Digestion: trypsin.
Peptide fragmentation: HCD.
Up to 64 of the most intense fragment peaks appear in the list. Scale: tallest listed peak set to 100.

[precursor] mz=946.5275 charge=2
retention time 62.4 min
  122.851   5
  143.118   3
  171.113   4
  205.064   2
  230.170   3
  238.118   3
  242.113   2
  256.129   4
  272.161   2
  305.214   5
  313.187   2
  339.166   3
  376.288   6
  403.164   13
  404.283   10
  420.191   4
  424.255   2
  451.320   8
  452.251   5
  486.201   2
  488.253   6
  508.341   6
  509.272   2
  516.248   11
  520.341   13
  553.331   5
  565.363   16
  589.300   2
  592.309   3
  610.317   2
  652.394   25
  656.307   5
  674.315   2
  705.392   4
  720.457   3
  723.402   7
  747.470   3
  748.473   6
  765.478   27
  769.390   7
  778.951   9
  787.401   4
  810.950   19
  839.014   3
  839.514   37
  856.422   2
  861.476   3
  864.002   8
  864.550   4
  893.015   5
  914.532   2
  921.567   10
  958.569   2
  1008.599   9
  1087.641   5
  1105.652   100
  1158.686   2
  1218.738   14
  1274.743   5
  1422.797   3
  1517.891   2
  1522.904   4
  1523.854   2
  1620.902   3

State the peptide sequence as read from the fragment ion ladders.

In neutral form, the 2+ precursor at m/z 946.5275 has a mass of 1891.040 Da.

Starting from water plus a proton (19.018), the y series reads from the C-terminus:
y1 451.320: +432.302 = K(+304.21)
y2 508.341: +57.021 = G
y3 565.363: +57.022 = G
y4 652.394: +87.031 = S
y5 765.478: +113.084 = L/I
y6 864.550: +99.072 = V
y7 921.567: +57.017 = G
y8 1008.599: +87.032 = S
y9 1105.652: +97.053 = P
y10 1218.738: +113.086 = L/I
y12 1422.797: +204.059 = possibly G + M(+15.99) (order not shown)
y13 1523.854: +101.057 = T
y14 1620.902: +97.048 = P
From the end of the y ladder to the whole peptide (MH+): 271.15 = possibly D + R (order not shown)

Stepping through the b ions from the N-terminus, beginning from a proton (1.007):
b2 171.113: +170.106 = possibly A + V, or G + L/I (order not shown)
b3 272.161: +101.048 = T
b ion 674.315: +402.154 = unidentified residues
b ion 787.401: +113.086 = L/I

From these steps alone: <gap 170.106>TPT<gap 204.059>LPSGVLSGGK(+304.21). I and L are not distinguished.

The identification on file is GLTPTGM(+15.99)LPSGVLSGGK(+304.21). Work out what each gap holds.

Gap 170.106 -> GL (170.106)
Gap 204.059 -> GM(+15.99) (204.057)
Its calculated mass is 1891.041 Da, and the precursor gives 1891.040.

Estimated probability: 99%
Peak assignments:
y9	1105.65
y5	765.48
y4	652.39
y14²⁺	810.95
y3	565.36
y10	1218.74
int PTGM(+15.99)	403.16
int PTGM(+15.99)L	516.25
y7	921.57
y14-CH4SO²⁺	778.95
y8	1008.60
y1	451.32
b8-H2O	769.39
b8-CH4SO	723.40
y2	508.34
y9-H2O	1087.64
b5-H2O	452.25
cleaved tag	305.21
y9²⁺	553.33
b7-H2O	656.31
b8	787.40
int PTG	256.13
b2	171.11
y6	864.55
y5-H2O	747.47
a2	143.12
y12	1422.80
int PTG-H2O	238.12
y15²⁺	861.48
y14	1620.90
int PSG	242.11
b6-H2O	509.27
b3	272.16
parent-CH4SO²⁺	914.53
b7	674.32
y13	1523.85
b7-CH4SO	610.32
int GM(+15.99)	205.06